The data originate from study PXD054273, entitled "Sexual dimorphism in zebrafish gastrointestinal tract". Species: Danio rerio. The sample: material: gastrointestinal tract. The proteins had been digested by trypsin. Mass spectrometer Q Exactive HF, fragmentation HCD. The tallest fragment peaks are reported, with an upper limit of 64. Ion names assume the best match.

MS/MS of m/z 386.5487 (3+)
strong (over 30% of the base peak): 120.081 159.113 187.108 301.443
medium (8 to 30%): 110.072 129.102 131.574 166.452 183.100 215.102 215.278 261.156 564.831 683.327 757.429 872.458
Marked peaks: 261.16 is y2, 757.43 is y6, 872.46 is y7, 187.11 is b2, 129.10 is y1-H2O, 159.11 is a2, 215.10 is internal-VD, 110.07 is immonium H, 120.08 is immonium F
Call: SVVDFLVHNK [probable, 90%]
Chemical formula: C53H84N14O15; Theoretical neutral mass: 1156.6241 Da; Error: +0.2 ppm; Cleavages seen: 4 of 9; Protein match: Translation initiation factor eIF2B subunit gamma (eif2b3, Q7ZTY5); Location: 214-223; Precursor neutral mass: 1156.624 Da